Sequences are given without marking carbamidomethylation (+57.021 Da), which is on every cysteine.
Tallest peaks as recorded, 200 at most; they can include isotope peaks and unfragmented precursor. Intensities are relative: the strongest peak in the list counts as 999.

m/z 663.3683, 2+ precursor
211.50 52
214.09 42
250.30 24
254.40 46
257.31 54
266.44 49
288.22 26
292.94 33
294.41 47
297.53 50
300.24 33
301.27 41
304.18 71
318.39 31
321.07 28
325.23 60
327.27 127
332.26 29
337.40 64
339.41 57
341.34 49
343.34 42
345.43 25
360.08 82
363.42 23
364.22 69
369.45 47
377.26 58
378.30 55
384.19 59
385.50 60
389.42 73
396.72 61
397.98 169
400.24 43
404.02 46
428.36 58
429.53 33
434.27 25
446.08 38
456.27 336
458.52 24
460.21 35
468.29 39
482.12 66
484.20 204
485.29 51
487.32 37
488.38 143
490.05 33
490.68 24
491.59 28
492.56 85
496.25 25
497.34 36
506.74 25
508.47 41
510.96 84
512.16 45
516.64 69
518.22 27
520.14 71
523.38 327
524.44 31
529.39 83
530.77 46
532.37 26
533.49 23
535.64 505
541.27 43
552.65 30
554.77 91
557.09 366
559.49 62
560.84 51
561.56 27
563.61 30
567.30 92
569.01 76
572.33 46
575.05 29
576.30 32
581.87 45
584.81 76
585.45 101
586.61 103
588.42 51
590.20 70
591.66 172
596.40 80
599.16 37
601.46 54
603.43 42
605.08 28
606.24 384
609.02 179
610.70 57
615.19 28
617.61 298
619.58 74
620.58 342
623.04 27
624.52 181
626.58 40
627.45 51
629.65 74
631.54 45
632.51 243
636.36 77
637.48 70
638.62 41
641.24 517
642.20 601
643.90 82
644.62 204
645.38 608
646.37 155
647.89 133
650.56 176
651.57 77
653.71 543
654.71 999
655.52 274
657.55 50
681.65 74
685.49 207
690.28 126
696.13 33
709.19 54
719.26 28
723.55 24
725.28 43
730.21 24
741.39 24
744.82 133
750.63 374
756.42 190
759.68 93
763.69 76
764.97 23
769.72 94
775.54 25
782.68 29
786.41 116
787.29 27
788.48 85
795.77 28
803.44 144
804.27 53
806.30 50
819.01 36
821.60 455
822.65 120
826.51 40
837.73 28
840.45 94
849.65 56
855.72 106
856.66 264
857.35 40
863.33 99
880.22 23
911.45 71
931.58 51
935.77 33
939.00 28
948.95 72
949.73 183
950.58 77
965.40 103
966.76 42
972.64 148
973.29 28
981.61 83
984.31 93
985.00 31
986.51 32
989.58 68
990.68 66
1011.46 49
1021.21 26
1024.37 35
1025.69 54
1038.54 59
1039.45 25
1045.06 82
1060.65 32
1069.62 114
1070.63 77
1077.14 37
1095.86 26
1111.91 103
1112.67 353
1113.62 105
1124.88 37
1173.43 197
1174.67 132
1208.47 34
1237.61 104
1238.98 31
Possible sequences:
  VNYQANIWALK[Label:13C(6)] [almost certain, 99%]
Source protein: S-methyl-5'-thioadenosine phosphorylase (Mtap, Q9CQ65); Position in protein: 72-82; Organism: Mus musculus; Stretches of unproven order: V1-N2, L10-K11
Peak annotations:
| m/z | ion |
|---|---|
| 337.40 | y3 |
| 360.08 | b3-NH3 |
| 377.26 | b3 |
| 487.32 | b4-H2O |
| 488.38 | b4-NH3 |
| 523.38 | y4 |
| 524.44 | y4 13C |
| 557.09 | y9 2+ |
| 576.30 | b5 |
| 654.71 | parent-H2O 2+ |
| 690.28 | b6 |
| 750.63 | y6 |
| 786.41 | b7-NH3 |
| 787.29 | b7-NH3 13C |
| 803.44 | b7 |
| 804.27 | b7 13C |
| 821.60 | y7 |
| 822.65 | y7 13C |
| 949.73 | y8 |
| 950.58 | y8 13C |
| 989.58 | b8 |
| 1060.65 | b9 |
| 1112.67 | y9 |
| 1113.62 | y9 13C |

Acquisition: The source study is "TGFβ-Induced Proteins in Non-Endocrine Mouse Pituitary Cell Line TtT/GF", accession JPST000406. Sample origin: Mus musculus. The study asks which proteins are induced by TGFβ in the mouse pituitary cell line TtT/GF, which has folliculostellate and pericyte-like properties. SILAC was used: vehicle-treated cells in light medium were mixed with heavy-labelled cells treated with TGFβ or with the TGFβ receptor I inhibitor SB431542, in three experiments, with fractionated samples measured twice. The sample: strain: TtT/GF; material: cultured cells; silac mix: vehicle (light) and SB431542 TGFβ receptor I inhibitor (heavy); fraction: fraction 19. Protein digestion was performed with trypsin. Acquisition instrument: LTQ Orbitrap. Expect fragment mass errors of up to 0.5 m/z.